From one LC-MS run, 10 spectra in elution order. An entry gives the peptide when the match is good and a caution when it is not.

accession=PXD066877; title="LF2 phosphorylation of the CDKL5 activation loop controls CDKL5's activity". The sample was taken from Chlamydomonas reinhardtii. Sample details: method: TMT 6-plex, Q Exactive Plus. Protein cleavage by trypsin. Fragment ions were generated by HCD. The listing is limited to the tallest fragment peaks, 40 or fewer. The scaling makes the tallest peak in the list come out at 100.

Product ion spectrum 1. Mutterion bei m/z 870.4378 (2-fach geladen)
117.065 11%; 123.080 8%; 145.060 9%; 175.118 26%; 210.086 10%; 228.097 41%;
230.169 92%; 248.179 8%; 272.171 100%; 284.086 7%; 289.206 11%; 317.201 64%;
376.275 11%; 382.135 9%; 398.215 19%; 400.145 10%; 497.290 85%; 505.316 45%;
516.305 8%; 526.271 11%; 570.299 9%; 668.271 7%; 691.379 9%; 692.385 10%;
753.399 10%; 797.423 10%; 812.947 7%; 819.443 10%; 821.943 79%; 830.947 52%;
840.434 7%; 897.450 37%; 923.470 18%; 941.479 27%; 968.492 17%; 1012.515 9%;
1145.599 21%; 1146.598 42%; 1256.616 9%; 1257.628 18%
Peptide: (+229.16)-SPT(+79.97)PTQQADEK(+229.16)
Estimated confidence: 0.98
Elemental formula: C65[13C]8H121N16[15N]2O28P | Protein: PAS domain-containing protein (CHLRE_10g429750v5, A0A2K3D9S2) | Residues whose order the peaks leave open: P2-T3, P4-Q6, A8-D9
Marked peaks: 230.169 = whole tag, 289.206 = a1, 317.201 = b1, 376.275 = y1, 497.290 = b3-H3PO4, 505.316 = y2, 691.379 = y4, 819.443 = y5, 1145.599 = y8

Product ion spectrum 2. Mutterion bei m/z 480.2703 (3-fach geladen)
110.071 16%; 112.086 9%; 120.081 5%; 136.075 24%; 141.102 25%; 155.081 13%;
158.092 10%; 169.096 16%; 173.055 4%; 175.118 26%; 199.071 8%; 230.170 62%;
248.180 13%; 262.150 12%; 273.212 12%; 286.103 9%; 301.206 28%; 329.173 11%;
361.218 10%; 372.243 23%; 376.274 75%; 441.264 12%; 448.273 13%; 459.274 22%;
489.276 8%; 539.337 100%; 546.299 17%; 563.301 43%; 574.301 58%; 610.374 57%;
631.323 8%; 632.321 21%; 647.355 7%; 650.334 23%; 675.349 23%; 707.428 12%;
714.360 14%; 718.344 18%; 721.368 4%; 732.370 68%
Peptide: (+229.16)-AASDTGPAYK(+229.16)
Estimated confidence: 0.99
Elemental formula: C58[13C]8H105N13[15N]2O20 | Residues whose order the peaks leave open: none
Marked peaks: 136.075 = imm. Y, 141.102 = internal PA-CO, 155.081 = internal GP, 169.096 = internal PA, 230.170 = whole tag, 273.212 = a1, 301.206 = b1, 372.243 = b2, 376.274 = y1, 441.264 = b3-H2O, 459.274 = b3, 539.337 = y2, 574.301 = b4, 610.374 = y3, 647.355 = a5, 675.349 = b5, 707.428 = y4, 714.360 = b6-H2O, 732.370 = b6

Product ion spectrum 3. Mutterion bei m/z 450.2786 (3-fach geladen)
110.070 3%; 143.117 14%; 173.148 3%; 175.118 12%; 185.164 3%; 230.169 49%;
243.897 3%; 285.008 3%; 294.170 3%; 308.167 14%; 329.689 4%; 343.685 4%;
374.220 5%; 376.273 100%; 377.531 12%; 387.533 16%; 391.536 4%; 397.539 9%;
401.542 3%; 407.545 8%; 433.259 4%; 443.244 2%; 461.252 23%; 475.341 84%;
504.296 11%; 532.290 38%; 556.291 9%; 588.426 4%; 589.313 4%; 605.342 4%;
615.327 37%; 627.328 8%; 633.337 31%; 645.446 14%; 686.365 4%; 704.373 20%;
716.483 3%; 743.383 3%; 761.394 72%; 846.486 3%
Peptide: (+229.16)-SGSATAGLVK(+229.16)
Estimated confidence: 0.99
Elemental formula: C53[13C]8H107N13[15N]2O18 | Residues whose order the peaks leave open: S1-G2
Marked peaks: 230.169 = whole tag, 374.220 = b2, 376.273 = y1, 433.259 = a3, 443.244 = b3-H2O, 461.252 = b3, 475.341 = y2, 504.296 = a4, 532.290 = b4, 588.426 = y3, 605.342 = a5, 615.327 = b5-H2O, 633.337 = b5, 645.446 = y4, 686.365 = b6-H2O, 704.373 = b6, 716.483 = y5, 743.383 = b7-H2O, 761.394 = b7

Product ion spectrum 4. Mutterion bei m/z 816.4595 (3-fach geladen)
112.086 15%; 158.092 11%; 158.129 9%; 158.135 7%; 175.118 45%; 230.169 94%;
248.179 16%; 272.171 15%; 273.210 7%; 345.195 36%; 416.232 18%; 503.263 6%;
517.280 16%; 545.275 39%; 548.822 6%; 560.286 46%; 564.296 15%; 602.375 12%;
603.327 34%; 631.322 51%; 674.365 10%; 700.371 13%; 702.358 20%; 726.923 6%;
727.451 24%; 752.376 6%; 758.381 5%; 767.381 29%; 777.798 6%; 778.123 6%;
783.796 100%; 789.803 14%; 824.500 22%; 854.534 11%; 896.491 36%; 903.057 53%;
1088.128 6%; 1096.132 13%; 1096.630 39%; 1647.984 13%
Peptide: (+229.16)-DAEPPK(+229.16)K(+229.16)PVS(+79.97)VAGSAAR
Estimated confidence: 0.55
Also possible: (+229.16)-DAEPPK(+229.16)K(+229.16)PVSVAGS(+79.97)AAR (0.45)
Protein: Uncharacterized protein (CHLRE_11g468850v5, A0A2K3D882)
Marked peaks, taking the likeliest candidate: 112.086 = imm. R-NH3, 158.092 = y1-NH3, 175.118 = y1, 230.169 = whole tag, 345.195 = b1, 416.232 = b2, 517.280 = a3, 545.275 = b3, 548.822 = b6^2+, 700.371 = y8-H3PO4, 727.451 = b7^2+, 783.796 = precursor-H3PO4^3+, 854.534 = y13-H3PO4^2+, 896.491 = y10-H3PO4, 903.057 = y14-H3PO4^2+, 1088.128 = b16-H3PO4^2+, 1096.630 = b6

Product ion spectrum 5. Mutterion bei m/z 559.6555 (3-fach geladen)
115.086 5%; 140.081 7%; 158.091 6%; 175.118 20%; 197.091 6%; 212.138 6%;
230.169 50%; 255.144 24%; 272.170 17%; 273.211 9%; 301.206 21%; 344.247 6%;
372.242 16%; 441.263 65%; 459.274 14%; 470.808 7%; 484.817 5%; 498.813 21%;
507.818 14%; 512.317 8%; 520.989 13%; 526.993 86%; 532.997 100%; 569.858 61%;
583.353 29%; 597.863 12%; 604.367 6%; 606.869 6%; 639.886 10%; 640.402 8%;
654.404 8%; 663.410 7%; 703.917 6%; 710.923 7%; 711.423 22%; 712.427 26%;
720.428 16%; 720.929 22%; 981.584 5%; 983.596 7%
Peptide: (+229.16)-AAS(+79.97)PTK(+229.16)PTLPR
Estimated confidence: 0.90
Also possible: (+229.16)-AASPT(+79.97)K(+229.16)PTLPR (0.10)
Elemental formula: C66[13C]8H128N17[15N]2O22P | Protein: Uncharacterized protein (CHLRE_13g567363v5, A0A2K3CZD8) | Residues whose order the peaks leave open: P4-T5, P7-L9
Marked peaks, taking the likeliest candidate: 158.091 = y1-NH3, 175.118 = y1, 230.169 = whole tag, 255.144 = y2-NH3, 272.170 = y2, 273.211 = a1, 301.206 = b1, 344.247 = a2, 372.242 = b2, 441.263 = b3-H3PO4, 470.808 = y6^2+, 498.813 = b6-H3PO4^2+, 526.993 = precursor-H3PO4^3+, 569.858 = y8^2+, 583.353 = y5, 597.863 = b8-H3PO4^2+, 604.367 = y9-H3PO4^2+, 639.886 = y10-H3PO4^2+, 654.404 = b9-H3PO4^2+

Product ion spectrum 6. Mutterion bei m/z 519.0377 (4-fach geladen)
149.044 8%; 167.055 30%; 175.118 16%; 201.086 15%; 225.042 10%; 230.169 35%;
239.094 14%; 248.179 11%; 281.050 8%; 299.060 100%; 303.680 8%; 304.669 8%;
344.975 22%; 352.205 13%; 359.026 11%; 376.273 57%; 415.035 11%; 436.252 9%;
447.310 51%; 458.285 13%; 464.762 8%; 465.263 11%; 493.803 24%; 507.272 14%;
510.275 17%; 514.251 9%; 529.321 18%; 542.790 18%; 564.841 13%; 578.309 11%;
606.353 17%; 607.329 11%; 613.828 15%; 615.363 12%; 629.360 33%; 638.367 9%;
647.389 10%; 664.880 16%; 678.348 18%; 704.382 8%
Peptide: (+229.16)-S(+79.97)ASTK(+229.16)AAAEAEAAK(+229.16)
Estimated confidence: 0.50
Also possible: (+229.16)-SAS(+79.97)TK(+229.16)AAAEAEAAK(+229.16) (0.35); (+229.16)-SAST(+79.97)K(+229.16)AAAEAEAAK(+229.16) (0.15)
Protein: AAA+ ATPase domain-containing protein (CHLRE_17g747247v5, A0A2K3CS49)
Marked peaks, taking the likeliest candidate: 201.086 = internal AE, 230.169 = whole tag, 376.273 = y1, 447.310 = y2, 458.285 = b5-H3PO4^2+, 493.803 = b6-H3PO4^2+, 507.272 = b5^2+, 529.321 = b7-H3PO4^2+, 542.790 = b6^2+, 564.841 = b8-H3PO4^2+, 578.309 = b7^2+, 613.828 = b8^2+, 629.360 = b9-H3PO4^2+, 647.389 = y4, 664.880 = b10-H3PO4^2+, 678.348 = b9^2+

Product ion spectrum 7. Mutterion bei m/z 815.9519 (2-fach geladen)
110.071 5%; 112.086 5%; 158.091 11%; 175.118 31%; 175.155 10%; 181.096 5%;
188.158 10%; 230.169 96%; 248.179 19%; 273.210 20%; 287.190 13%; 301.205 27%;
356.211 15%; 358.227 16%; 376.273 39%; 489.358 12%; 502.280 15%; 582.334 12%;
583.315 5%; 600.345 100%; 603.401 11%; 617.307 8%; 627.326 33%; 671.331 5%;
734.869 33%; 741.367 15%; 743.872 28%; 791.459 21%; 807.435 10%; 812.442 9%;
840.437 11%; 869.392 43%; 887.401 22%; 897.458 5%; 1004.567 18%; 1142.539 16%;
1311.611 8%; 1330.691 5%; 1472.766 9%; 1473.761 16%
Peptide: (+229.16)-AGPGDNVGMNIK(+229.16)
Estimated confidence: 0.99
Elemental formula: C64[13C]8H121N17[15N]2O21S | Residues whose order the peaks leave open: P3-D5
Marked peaks: 230.169 = whole tag, 273.210 = a1, 301.205 = b1, 358.227 = b2, 376.273 = y1, 489.358 = y2, 603.401 = y3, 627.326 = b5, 741.367 = b6, 791.459 = y5, 807.435 = precursor-NH3^2+, 812.442 = a7, 840.437 = b7, 897.458 = b8, 1004.567 = y7, 1142.539 = b10, 1330.691 = y11

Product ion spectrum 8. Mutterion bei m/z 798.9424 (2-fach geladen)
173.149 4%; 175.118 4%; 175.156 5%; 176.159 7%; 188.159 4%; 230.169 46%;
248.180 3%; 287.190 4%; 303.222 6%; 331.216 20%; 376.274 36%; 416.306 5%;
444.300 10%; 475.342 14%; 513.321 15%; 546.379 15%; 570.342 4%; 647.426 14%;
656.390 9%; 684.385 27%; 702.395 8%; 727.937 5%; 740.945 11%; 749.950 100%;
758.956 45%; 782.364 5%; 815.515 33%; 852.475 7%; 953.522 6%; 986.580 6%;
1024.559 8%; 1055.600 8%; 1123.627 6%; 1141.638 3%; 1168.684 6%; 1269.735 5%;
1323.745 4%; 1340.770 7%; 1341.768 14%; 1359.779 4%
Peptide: (+229.16)-TLS(+79.97)GNPATAVK(+229.16)
Estimated confidence: 0.99
Elemental formula: C61[13C]8H120N15[15N]2O23P | Protein: Calcium-transporting ATPase (CHLRE_02g145100v5, A0A2K3E3U6) | Residues whose order the peaks leave open: G4-N5, P6-A7
Marked peaks: 230.169 = whole tag, 303.222 = a1, 331.216 = b1, 376.274 = y1, 416.306 = a2, 444.300 = b2, 475.342 = y2, 513.321 = b3-H3PO4, 546.379 = y3, 570.342 = b4-H3PO4, 647.426 = y4, 684.385 = b5-H3PO4, 749.950 = precursor-H3PO4^2+, 782.364 = b5, 815.515 = y6, 852.475 = b7-H3PO4, 953.522 = b8-H3PO4, 986.580 = y8, 1024.559 = b9-H3PO4, 1055.600 = y9-H3PO4, 1123.627 = b10-H3PO4, 1168.684 = y10-H3PO4

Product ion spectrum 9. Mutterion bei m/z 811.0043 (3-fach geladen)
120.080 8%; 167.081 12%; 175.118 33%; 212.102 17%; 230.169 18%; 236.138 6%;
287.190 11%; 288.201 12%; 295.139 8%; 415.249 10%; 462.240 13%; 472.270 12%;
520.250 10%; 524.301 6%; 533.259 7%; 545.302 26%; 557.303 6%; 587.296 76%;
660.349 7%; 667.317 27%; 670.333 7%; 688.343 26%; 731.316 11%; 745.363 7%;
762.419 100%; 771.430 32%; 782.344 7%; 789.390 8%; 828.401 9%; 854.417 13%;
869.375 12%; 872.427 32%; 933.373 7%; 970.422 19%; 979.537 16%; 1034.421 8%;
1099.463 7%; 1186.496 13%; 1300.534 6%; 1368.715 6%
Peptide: (+229.16)-GGAGDTTT(+79.97)PNSETSDFFM(+15.99)DR
Estimated confidence: 0.75
Also possible: (+229.16)-GGAGDTTTPNS(+79.97)ETSDFFM(+15.99)DR (0.20)
Protein: Dynein axonemal intermediate chain 4 (BOP5, Q5XPS1)
Marked peaks, taking the likeliest candidate: 120.080 = imm. F, 175.118 = y1, 212.102 = internal PN, 230.169 = whole tag, 287.190 = b1, 415.249 = b3, 472.270 = b4, 520.250 = y4-CH4SO, 587.296 = b5, 660.349 = a6, 667.317 = y5-CH4SO, 670.333 = b6-H2O, 688.343 = b6, 731.316 = y5, 782.344 = y6-CH4SO, 789.390 = b7, 869.375 = y7-CH4SO, 872.427 = b8-H3PO4, 933.373 = y7, 970.422 = y8-CH4SO, 1034.421 = y8, 1099.463 = y9-CH4SO, 1186.496 = y10-CH4SO, 1300.534 = y11-CH4SO

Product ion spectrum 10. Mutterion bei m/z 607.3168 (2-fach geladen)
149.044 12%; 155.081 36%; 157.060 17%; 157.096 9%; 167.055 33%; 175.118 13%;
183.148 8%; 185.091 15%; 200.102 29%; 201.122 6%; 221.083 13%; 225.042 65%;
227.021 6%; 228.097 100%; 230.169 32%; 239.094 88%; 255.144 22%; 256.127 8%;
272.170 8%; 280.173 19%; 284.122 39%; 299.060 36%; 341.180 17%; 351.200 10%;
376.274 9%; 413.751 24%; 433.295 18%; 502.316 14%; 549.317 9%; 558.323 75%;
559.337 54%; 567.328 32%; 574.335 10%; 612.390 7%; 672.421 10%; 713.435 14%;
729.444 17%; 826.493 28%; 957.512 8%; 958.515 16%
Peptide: (+229.16)-S(+79.97)LSLTMPR
Estimated confidence: 0.45
Also possible: (+229.16)-SLS(+79.97)LTMPR (0.30); (+229.16)-SLSLT(+79.97)MPR (0.15)
Protein: Uncharacterized protein (CHLRE_10g443150v5, A0A2K3DAM9)
Marked peaks, taking the likeliest candidate: 175.118 = y1, 230.169 = whole tag, 255.144 = y2-NH3, 272.170 = y2, 558.323 = precursor-H3PO4^2+, 612.390 = b4-H3PO4, 713.435 = b5-H3PO4